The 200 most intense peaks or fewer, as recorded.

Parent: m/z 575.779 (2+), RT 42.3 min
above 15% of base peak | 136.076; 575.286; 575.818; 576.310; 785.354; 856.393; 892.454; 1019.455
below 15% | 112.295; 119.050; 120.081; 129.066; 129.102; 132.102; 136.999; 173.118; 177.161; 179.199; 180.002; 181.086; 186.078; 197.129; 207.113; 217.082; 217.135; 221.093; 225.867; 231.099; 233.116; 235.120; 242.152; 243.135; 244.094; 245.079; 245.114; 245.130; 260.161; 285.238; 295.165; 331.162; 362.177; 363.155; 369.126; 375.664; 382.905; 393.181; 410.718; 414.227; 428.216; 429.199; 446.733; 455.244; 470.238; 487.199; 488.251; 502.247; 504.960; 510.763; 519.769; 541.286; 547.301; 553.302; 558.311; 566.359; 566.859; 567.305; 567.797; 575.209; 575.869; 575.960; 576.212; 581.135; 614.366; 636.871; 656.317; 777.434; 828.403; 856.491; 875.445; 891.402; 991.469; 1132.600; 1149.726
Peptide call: RQQQDEAYL
Probability correct: 0.99
Modified residues: none
Monoisotopic mass: 1149.5415 Da
Matched intensity: 36%
Cleavages seen: 5 of 8
Protein: FAS-associated factor 2 (FAF2, Q96CS3)
Observed mass: 1149.543 Da
Order not fixed by the main ion series: R1-Q4
Fragment ions: {"856.393": "b(7)", "136.076": "Y immonium", "1019.455": "b(8)", "785.354": "b(6)", "295.165": "y(2)", "656.317": "b(5)", "132.102": "y(1)", "393.181": "b(6)++", "541.286": "b(4)", "244.094": "internal QD", "217.082": "internal DE-CO", "245.079": "internal DE"}

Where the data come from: Taxonomy: Homo sapiens. Proteolytic digestion was not part of the sample preparation. Measured on Orbitrap Ascend.